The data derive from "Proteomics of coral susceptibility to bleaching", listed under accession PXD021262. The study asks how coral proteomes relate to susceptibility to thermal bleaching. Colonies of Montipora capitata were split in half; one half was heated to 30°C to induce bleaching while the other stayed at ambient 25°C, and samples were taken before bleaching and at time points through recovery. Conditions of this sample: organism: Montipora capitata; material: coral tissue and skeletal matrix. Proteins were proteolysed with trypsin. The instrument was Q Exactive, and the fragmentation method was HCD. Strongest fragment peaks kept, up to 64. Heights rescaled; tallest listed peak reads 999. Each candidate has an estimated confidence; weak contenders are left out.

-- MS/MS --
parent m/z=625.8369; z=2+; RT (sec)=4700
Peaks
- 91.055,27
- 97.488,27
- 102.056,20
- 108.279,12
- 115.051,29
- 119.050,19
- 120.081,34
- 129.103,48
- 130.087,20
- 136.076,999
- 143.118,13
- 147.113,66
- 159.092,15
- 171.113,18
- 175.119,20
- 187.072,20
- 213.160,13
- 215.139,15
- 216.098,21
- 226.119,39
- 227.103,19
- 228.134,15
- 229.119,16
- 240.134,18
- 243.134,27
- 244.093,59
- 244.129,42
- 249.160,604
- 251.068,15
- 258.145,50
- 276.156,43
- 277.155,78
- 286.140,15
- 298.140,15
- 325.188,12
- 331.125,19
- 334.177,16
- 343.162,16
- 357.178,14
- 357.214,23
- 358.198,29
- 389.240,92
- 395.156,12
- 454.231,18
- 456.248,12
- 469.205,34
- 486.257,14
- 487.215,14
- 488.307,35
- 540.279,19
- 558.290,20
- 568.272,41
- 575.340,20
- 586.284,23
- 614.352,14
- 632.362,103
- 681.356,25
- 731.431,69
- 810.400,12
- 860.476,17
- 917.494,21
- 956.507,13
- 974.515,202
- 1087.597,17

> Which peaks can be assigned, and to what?
102.06 Imm-E, 115.05 int(GG), 129.10 y1-H2O, 130.09 y1-NH3, 136.08 Imm-Y, 143.12 int(LG-CO), 147.11 y1, 171.11 int(LG), 187.07 int(GE), 213.16 int(VL), 215.14 int(LE-CO), 226.12 int(VGS-H2O), 228.13 int(LGG), 229.12 int(EV), 243.13 int(LE), 244.09 int(GGE), 244.13 int(VGS), 249.16 a2, 258.15 y2-H2O, 276.16 y2, 277.16 b2, 286.14 int(GEV), 334.18 b3, 343.16 int(GGEV), 357.18 int(LGGE), 357.21 y7-H2O(2+), 389.24 y3, 488.31 y4, 575.34 y5, 614.35 y6-H2O, 632.36 y6, 731.43 y7, 860.48 y8, 917.49 y9, 956.51 y10-H2O, 974.52 y10, 1087.60 y11

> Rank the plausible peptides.
1) YLGGEVGSVLEK - 99%

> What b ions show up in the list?
b2 and b3.

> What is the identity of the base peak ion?
The m/z 136.076 peak is Imm-Y, meaning the immonium ion of tyrosine.

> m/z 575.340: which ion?
What appears at m/z 575.340 is y5, namely the last 5 residues (SVLEK), charge 1+.

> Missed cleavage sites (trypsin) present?
Zero.